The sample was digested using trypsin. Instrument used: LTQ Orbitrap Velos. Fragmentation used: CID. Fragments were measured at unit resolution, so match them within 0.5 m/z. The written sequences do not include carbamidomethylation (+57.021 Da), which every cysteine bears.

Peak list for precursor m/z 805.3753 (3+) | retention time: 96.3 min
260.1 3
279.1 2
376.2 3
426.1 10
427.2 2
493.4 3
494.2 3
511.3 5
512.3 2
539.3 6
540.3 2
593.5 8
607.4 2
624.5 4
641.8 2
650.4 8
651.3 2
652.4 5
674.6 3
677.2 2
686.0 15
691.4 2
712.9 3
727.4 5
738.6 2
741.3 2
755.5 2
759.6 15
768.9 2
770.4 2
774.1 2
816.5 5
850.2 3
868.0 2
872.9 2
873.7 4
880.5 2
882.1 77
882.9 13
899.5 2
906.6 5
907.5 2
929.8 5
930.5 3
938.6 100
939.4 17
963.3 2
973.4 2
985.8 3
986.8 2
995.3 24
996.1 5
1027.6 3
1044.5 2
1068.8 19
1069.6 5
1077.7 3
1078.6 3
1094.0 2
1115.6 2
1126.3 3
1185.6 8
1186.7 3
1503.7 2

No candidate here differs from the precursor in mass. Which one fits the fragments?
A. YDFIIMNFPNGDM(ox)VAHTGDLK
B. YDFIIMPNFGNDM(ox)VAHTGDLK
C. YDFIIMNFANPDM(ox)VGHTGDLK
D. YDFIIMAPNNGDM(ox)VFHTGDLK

The answer is C. Matched b and y ions per candidate: 17 for A, 15 for B, 21 for C and 12 for D.

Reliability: high
Annotated peaks:
y(2) 260.1
y(7) 727.4
y(9) 973.4
y(11) 1185.6
y(11)^2+ 593.5
y(12)^2+ 650.4
y(13)^2+ 686.0
y(14)^2+ 759.6
y(15)^2+ 816.5
y(16)^2+ 882.1
y(17)^2+ 938.6
y(18)^2+ 995.3
y(19)^2+ 1068.8
b(2) 279.1
b(3) 426.1
b(4) 539.3
b(8) 1044.5
b(9) 1115.6
b(7)-NH3 880.5
a(4) 511.3
b(3) M+1 427.2
b(4) M+1 540.3
y(11) M+1 1186.7